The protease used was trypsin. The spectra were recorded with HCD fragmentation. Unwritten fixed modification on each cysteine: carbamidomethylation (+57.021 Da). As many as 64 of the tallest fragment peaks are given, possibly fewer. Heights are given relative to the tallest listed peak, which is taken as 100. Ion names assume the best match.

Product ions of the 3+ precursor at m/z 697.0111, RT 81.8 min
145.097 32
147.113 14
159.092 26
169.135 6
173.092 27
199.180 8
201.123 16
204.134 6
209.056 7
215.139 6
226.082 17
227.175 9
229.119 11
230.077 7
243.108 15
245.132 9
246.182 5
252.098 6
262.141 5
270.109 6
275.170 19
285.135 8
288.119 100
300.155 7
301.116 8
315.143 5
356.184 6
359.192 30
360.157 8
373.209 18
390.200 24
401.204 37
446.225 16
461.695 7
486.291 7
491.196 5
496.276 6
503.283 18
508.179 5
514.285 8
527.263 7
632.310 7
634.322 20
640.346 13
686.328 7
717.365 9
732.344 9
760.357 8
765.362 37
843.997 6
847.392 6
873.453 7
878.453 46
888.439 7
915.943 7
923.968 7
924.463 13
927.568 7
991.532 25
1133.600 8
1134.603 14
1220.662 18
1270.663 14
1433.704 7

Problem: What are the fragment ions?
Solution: y1 +K = 147.113; y2 +D = 262.141; y3 +P = 359.192; y4 +S = 446.225; y5 +W = 632.310; y6 +Q = 760.357; y7 +L = 873.453; y9 +FL = 1133.600; y10 +H = 1270.663; y11 +Y = 1433.704; y11^2 = 717.365; y14^2 +DNI = 888.439; y15^2 +A = 923.968; b2 +NQ = 243.108; b2-17 = 226.082; internal-ADN = 301.116; immonium W = 159.092; y15^2 isotope = 924.463

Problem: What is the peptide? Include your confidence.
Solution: NQADNIYHFLLQWSPDK
Confidence in the match: firm, 99%
Probable second peptide in the scan: TADLILMMLDAGK, 2+, precursor 696.37. Ions: b2 = 173.092; y2 = 204.134; y3 = 275.170; b3 = 288.119; y4 = 390.200; b4 = 401.204; y5 = 503.283; b5 = 514.285; y6 = 634.322; y7 = 765.362; y8 = 878.453; y9 = 991.532